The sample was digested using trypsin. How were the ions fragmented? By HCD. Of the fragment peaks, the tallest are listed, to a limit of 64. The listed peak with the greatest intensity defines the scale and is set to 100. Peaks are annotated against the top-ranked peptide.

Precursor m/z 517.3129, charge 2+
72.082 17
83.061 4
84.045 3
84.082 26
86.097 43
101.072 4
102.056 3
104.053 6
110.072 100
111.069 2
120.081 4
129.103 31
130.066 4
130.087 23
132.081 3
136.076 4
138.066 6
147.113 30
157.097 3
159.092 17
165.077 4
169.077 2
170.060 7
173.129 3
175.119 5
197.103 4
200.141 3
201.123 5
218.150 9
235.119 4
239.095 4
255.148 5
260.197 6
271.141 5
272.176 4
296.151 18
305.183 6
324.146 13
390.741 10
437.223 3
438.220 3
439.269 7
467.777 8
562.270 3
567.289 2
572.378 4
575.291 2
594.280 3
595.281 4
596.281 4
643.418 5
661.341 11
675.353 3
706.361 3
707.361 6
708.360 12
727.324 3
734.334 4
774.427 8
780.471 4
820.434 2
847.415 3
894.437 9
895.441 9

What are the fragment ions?
- imm(H), 110.072
- imm(L/I), 86.097
- a2, 129.103
- y1, 147.113
- imm(K-NH3), 84.082
- y1-NH3, 130.087
- imm(V), 72.082
- b7, 661.341
- y7^2, 390.741
- b8, 774.427
- y9^2, 467.777
- y8^2, 439.269
- y2, 260.197
- y6, 643.418
- int(AAQ), 271.141
- y5, 572.378
- int(PH), 235.119
- y7, 780.471
- imm(Q), 101.072
- imm(Q-NH3), 84.045
- b2, 157.097

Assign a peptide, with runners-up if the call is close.
#1 VGPHAAQILK - 0.99

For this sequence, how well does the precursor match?
Calculation gives m/z 517.3113, hence an error of +3.1 ppm.